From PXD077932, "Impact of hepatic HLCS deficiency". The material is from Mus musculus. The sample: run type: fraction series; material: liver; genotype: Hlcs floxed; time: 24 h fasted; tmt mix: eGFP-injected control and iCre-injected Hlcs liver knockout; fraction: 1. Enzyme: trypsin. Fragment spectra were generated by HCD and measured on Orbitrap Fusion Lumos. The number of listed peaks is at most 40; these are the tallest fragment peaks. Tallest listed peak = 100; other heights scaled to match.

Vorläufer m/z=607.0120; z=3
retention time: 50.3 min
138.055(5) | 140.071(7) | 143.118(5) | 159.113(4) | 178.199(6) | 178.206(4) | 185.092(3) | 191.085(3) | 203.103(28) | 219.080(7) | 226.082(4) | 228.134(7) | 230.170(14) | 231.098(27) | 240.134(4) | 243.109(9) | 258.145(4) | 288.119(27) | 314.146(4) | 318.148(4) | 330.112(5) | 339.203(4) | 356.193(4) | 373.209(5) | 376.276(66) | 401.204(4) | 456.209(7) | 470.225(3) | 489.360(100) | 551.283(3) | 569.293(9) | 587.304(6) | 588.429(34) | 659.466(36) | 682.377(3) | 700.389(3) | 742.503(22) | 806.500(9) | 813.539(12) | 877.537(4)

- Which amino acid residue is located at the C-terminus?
  K, that is, lysine.

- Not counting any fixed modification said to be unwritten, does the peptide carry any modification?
  Yes. Modification list: oxidation on M11 and a TMT 6/10/11-plex tag on K15.

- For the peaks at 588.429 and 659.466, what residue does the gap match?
  The gap equals 71.037 and corresponds to alanine (A), which has a residue mass of 71.037.

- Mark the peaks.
  y1 = 376.28, y2 = 489.36, y3 = 588.43, y4 = 659.47, y5 = 806.50, y6 = 877.54, b2 = 231.10, b3 = 288.12, b4 = 401.20, b6 = 587.30, b7 = 700.39, y5-CH4SO = 742.50, y6-CH4SO = 813.54, b5-H2O = 470.23, b6-H2O = 569.29, b7-H2O = 682.38, a2 = 203.10, a4 = 373.21, int(AM(ox)-CO) = 191.09, int(AM(ox)) = 219.08, int(LN) = 228.13, int(GLS-H2O) = 240.13, int(NQ) = 243.11, int(GLS) = 258.15, int(NQA) = 314.15, int(M(ox)AV) = 318.15, int(LNQ) = 356.19, whole tag = 230.17

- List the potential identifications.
  TEGLSVLNQAM(ox)AVIK(tmt)
Estimated probability: 0.99

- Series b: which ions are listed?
  b2, b3, b4, b6 and b7.

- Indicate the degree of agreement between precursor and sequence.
  Referenced to the computed m/z of 607.0114, the error is +1.0 ppm.